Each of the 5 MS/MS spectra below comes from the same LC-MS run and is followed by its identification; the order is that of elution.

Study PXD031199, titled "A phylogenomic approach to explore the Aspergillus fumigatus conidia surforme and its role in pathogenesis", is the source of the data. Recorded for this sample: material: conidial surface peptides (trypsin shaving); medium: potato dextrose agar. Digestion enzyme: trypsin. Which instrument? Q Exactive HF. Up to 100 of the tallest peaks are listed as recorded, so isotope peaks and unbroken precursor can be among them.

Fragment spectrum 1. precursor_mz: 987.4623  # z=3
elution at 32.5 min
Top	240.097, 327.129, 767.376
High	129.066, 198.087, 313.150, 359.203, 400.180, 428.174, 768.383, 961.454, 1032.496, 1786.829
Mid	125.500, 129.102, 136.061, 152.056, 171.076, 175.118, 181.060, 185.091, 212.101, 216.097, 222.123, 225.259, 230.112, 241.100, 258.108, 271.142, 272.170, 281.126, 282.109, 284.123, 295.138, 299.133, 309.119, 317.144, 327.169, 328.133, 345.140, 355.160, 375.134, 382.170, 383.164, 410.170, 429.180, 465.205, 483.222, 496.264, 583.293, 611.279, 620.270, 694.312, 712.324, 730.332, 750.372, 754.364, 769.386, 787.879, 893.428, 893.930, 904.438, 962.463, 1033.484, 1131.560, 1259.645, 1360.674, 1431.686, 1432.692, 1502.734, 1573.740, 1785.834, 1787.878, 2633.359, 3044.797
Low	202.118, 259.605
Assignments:
175.118,y1
359.203,y3
496.264,y4
583.293,y5
767.376,y7
904.438,y8
961.454,y9
1032.496,y10
1131.560,y11
1360.674,y13
1431.686,y14
1502.734,y15
1785.834,y18
893.428,y18^2
258.108,b2
345.140,b3
240.097,b2-18
327.129,b3-18
428.174,b4-18
230.112,a2
317.144,a3
129.066,internal AG
185.091,internal PS
198.087,internal QS-18
216.097,internal QS
284.123,internal PDA
295.138,internal PSQ-18
313.150,internal PSQ
355.160,internal PDAA
400.180,internal PSQS
241.100,b2-18 isotope
328.133,b3-18 isotope
429.180,b4-18 isotope
768.383,y7 isotope
769.386,y7 2nd isotope
893.930,y18^2 isotope
962.463,y9 isotope
1432.692,y14 isotope
1786.829,y18 isotope
Potential peptides:
1) (ac)-SQSTPSQSTQTPDAAATQVAGHPSSHPSR (0.99)
Precursor mass error: -0.2 ppm; Stretches of unproven order: S1-Q2, T4-T11, P12-A14, T17-Q18, P23-S24, P27-S28

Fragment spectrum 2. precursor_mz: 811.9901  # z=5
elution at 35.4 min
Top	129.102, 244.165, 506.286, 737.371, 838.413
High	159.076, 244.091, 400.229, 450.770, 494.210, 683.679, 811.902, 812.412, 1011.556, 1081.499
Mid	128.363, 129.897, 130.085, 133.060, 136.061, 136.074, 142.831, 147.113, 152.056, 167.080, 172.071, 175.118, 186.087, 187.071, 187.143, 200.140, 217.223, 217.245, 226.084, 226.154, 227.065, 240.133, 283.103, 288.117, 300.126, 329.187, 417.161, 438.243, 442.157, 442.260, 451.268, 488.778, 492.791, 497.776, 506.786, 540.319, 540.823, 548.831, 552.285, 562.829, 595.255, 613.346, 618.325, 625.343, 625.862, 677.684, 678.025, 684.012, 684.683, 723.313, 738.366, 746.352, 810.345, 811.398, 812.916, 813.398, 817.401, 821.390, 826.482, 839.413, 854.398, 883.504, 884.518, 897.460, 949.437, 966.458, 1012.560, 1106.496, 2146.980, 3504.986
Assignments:
147.113,y1
244.165,y2
438.243,y4
552.285,y5
737.371,y7
838.413,y8
966.458,y9
1081.499,y10
826.482,b8
883.504,b9
442.260,b9^2
1011.556,b10
506.286,b10^2
562.829,b11^2
613.346,b12^2
129.102,y1-18
130.085,y1-17
226.154,y2-18
821.390,y8-17
949.437,y9-17
497.776,b10-17^2
897.460,b18-17^2
159.076,internal GT
172.071,internal NG
186.087,internal GQ
187.071,internal GE
244.091,internal EN
288.117,internal TGE
300.126,internal NGQ
417.161,internal TGEE
506.786,b10^2 isotope
839.413,y8 isotope
1012.560,b10 isotope
Potential peptides:
1) IKRGVGTNGQITGEENGVANGHVDQGSNGQDQTGQNGHPK (0.90)
Precursor mass error: -1.2 ppm; Stretches of unproven order: I1-N8, G13-Q30, G34-Q35, G37-H38

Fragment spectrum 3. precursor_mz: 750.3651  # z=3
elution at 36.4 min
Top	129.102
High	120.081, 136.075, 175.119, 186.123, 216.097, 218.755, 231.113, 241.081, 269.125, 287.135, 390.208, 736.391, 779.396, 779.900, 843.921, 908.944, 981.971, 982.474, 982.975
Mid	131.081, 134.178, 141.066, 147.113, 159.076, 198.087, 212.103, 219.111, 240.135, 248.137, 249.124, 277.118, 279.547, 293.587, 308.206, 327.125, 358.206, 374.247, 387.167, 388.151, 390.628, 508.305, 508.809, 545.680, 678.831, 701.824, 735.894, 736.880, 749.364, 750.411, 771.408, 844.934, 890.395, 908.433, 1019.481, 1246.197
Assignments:
175.119,y1
390.208,y3
508.305,y8^2
735.894,y13^2
779.396,y14^2
843.921,y15^2
908.433,y16^2
981.971,y17^2
159.076,b2
287.135,b3
771.408,y6-17
141.066,b2-18
269.125,b3-18
131.081,a2
212.103,internal GGP
120.081,imm(F)
508.809,y8^2 isotope
736.391,y13^2 isotope
779.900,y14^2 isotope
982.474,y17^2 isotope
982.975,y17^2 2nd isotope
Potential peptides:
1) ASQFEESGGPEDKVRIESQR (0.90)
Precursor mass error: +0.7 ppm; Stretches of unproven order: A1-S2, G8-D12, K13-E17, S18-Q19

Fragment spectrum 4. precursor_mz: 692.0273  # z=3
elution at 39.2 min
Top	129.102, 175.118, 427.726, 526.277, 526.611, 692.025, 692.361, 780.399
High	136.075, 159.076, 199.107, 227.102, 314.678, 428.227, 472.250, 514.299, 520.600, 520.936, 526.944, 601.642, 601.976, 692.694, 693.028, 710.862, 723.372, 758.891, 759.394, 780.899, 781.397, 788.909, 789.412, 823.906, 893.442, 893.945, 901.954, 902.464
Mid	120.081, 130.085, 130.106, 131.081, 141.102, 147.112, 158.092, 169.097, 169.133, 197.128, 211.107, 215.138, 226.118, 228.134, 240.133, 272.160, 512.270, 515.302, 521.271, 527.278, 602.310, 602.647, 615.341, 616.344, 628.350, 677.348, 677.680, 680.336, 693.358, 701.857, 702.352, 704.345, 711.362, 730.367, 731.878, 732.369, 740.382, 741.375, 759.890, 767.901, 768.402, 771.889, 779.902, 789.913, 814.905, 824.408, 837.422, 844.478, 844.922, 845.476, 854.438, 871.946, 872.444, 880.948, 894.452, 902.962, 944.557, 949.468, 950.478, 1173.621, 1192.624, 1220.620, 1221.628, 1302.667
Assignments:
175.118,y1
472.250,y4
628.350,y5
314.678,y5^2
854.438,y7
427.726,y7^2
740.382,y13^2
788.909,y14^2
901.954,y16^2
601.642,y16^3
159.076,b2
272.160,b3
1220.620,b12
950.478,b18^2
158.092,y1-17
837.422,y7-17
731.878,y13-17^2
779.902,y14-18^2
780.399,y14-17^2
844.922,y15-17^2
893.442,y16-17^2
131.081,a2
1192.624,a12
692.025,p^3
428.227,internal RAAE
680.336,internal PERPAE
601.976,y16^3 isotope
602.310,y16^3 2nd isotope
602.647,y16^3 3rd isotope
692.361,p^3 isotope
692.694,p^3 2nd isotope
693.028,p^3 3rd isotope
780.899,y14-17^2 isotope
781.397,y14-17^2 2nd isotope
789.412,y14^2 isotope
789.913,y14^2 2nd isotope
893.945,y16-17^2 isotope
894.452,y16-17^2 2nd isotope
902.464,y16^2 isotope
902.962,y16^2 2nd isotope
1221.628,b12 isotope
Potential peptides:
1) TGLPEPPTRAAEPERPAER (0.99)
Precursor mass error: -0.1 ppm; Stretches of unproven order: T1-G2, P4-E5, P7-E12, P13-E14, P16-E18

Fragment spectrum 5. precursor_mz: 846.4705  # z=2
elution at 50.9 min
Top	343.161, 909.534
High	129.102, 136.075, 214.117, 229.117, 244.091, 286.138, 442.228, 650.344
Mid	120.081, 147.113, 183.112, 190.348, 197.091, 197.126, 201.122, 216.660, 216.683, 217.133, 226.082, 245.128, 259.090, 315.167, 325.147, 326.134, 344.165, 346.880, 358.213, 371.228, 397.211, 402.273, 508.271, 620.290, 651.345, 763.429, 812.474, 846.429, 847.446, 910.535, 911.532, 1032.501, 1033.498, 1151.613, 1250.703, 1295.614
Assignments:
147.113,y1
402.273,y4
812.474,y8
909.534,y9
1250.703,y13
214.117,b2
343.161,b3
442.228,b4
129.102,y1-18
197.091,b2-17
325.147,b3-18
326.134,b3-17
315.167,a3
201.122,internal EV-28
226.082,internal NE-18
229.117,internal EV
244.091,internal NE
508.271,internal PPALE
344.165,b3 isotope
910.535,y9 isotope
911.532,y9 2nd isotope
Potential peptides:
1) VNEVVGANPPALEAAIK (0.90)
Precursor mass error: +0.6 ppm; Stretches of unproven order: V1-N2, V5-N8, P10-E13, A14-I16